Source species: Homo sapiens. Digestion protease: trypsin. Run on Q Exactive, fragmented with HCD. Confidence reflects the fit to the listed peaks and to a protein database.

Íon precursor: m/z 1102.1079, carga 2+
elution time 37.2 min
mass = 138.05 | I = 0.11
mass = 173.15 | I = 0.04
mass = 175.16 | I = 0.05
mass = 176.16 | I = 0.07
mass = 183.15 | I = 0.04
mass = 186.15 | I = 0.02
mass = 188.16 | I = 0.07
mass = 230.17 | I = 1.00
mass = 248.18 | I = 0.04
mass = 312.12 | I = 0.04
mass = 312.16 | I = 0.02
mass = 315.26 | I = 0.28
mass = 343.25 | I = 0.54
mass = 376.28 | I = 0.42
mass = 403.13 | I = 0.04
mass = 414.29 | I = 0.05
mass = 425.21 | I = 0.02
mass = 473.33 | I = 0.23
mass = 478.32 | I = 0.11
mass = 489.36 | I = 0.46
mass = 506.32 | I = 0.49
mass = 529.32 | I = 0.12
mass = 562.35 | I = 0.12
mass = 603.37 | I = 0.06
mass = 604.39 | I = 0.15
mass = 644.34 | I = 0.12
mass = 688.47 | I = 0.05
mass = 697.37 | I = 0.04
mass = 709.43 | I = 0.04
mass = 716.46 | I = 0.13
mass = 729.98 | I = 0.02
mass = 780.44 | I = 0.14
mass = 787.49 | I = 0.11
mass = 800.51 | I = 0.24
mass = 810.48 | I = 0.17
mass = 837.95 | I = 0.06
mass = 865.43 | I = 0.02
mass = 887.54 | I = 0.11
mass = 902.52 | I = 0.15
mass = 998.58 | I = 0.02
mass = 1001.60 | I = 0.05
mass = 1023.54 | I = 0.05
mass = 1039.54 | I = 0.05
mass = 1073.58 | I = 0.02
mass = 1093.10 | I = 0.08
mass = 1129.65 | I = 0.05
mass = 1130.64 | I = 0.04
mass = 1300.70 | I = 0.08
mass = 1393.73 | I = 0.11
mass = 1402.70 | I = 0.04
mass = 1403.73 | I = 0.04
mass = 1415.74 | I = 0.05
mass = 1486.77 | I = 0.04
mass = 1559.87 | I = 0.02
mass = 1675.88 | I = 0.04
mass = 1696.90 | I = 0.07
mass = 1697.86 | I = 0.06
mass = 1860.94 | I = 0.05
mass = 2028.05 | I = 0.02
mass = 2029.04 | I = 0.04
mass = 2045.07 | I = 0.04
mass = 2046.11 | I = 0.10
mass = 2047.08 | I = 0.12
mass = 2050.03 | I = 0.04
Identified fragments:
* 230.17 = whole tag
* 315.26 = a1
* 343.25 = b1
* 376.28 = y1
* 414.29 = b2
* 529.32 = b3
* 562.35 = y2
* 644.34 = b4
* 697.37 = b8++
* 709.43 = y3
* 780.44 = y8++
* 810.48 = y4
* 837.95 = y9++
* 1001.60 = b5
* 1039.54 = y6
* 1093.10 = prec-H2O++
* 1393.73 = b8
* 1559.87 = y8
* 1860.94 = y11
ID: [TMT6plex]-IADDK[TMT6plex]YNDTFWK[TMT6plex] (prob. 99%)
Elemental formula: C94[13C]12H158N19[15N]3O28
Calculated monoisotopic mass: 2202.1930 Da
Precursor mass error: +3.8 ppm
Matched intensity: 47%
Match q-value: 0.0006
Protein: Endoplasmin (HSP90B1, P14625)
Protein's organism: Homo sapiens
Measured neutral mass: 2202.201 Da
Order not fixed by the main ion series: N7-D8